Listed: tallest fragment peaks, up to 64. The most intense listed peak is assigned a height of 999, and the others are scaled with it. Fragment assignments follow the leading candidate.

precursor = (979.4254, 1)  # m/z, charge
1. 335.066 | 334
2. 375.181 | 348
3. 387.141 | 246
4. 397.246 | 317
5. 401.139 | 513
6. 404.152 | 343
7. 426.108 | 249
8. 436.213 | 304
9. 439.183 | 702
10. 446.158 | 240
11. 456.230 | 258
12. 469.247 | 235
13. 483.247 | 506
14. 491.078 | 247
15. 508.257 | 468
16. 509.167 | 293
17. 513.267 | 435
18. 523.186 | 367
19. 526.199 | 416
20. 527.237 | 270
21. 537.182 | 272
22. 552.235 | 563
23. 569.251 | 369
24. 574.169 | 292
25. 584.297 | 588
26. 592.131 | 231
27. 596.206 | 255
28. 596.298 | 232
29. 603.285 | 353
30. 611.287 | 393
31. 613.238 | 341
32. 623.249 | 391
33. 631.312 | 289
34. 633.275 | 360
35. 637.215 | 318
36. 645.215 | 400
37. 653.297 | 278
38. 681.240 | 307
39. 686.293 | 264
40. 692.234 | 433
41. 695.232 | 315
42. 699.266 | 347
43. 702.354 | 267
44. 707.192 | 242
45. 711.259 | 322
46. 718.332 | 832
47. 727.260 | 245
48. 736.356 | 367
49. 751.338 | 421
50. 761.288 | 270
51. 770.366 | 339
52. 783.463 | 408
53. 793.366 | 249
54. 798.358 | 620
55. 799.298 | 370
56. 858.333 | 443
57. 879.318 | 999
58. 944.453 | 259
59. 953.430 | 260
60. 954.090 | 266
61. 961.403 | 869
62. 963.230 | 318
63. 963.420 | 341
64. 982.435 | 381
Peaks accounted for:
439.18 → y3 +QEY
526.20 → y4 +S
736.36 → y6 +PL
793.37 → y7 +G
798.36 → b8
509.17 → y4-NH3
718.33 → y6-H2O
436.21 → b5-H2O
770.37 → a8
961.40 → p-H2O
Ranking:
#1 GEGPLSQEY (90%)
Molecular formula: C42H62N10O17 | Cleavages seen: 5 of 8 | Source protein: Fibronectin type-III domain-containing protein 3A (FNDC3A, Q9Y2H6) | Protein positions: 1030-1038 | Observed mass: 978.418 Da

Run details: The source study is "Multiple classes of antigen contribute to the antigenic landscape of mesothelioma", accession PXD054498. Sample from Homo sapiens. Pleural effusion cells lysed; HLA class I complexes immunoprecipitated with W6/32 on Protein A resin, eluted with 10% acetic acid, filtered through a 5 kDa cutoff; Evosep One Whisper 20 SPD, timsTOF Pro 2 DDA with iRT peptides. Sample details: material: pleural effusion cells; clinical group: epithelioid malignant pleural mesothelioma; extract: HLA class I peptides (W6/32 immunoprecipitation). The peptides went into the measurement without being digested by a protease. The instrument in this experiment was Bruker Daltonics timsTOF series.